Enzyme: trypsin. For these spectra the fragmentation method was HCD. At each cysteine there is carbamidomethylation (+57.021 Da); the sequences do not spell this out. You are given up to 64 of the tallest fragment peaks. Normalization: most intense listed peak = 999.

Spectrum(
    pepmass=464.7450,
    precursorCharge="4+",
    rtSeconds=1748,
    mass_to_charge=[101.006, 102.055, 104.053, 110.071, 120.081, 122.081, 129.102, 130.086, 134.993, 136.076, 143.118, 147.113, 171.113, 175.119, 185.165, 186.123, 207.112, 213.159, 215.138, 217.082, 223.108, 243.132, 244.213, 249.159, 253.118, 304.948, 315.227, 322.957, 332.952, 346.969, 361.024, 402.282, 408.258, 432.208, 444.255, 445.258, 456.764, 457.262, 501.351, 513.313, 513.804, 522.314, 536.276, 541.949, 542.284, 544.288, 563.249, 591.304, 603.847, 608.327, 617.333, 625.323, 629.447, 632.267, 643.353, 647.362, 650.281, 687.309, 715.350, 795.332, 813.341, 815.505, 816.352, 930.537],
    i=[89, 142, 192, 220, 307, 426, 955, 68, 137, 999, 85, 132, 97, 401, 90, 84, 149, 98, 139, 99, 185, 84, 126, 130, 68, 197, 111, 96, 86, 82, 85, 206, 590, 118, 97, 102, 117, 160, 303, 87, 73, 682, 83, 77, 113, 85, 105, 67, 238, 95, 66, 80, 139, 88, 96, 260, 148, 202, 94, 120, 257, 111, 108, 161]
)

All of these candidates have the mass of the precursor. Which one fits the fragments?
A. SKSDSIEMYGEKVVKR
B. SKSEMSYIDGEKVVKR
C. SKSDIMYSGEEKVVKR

Candidate B. The number of matched b and y ions is 8 for A, 15 for B and 5 for C.

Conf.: near certain, 98%
Interpreted peaks: imm E = 102.055 | imm M = 104.053 | imm Y = 136.076 | y1 = 175.119 | internal-SE = 217.082 | y5++ = 315.227 | y3 = 402.282 | y7++ = 408.258 | b4 = 432.208 | y8-H2O++ = 456.764 | y8-NH3++ = 457.262 | y4 = 501.351 | y9-H2O++ = 513.313 | y9-NH3++ = 513.804 | y9++ = 522.314 | b5 = 563.249 | y10++ = 603.847 | y5 = 629.447 | b6-H2O = 632.267 | y11++ = 647.362 | b6 = 650.281 | b7-H2O = 795.332 | b7 = 813.341 | y7 = 815.505 | y8 = 930.537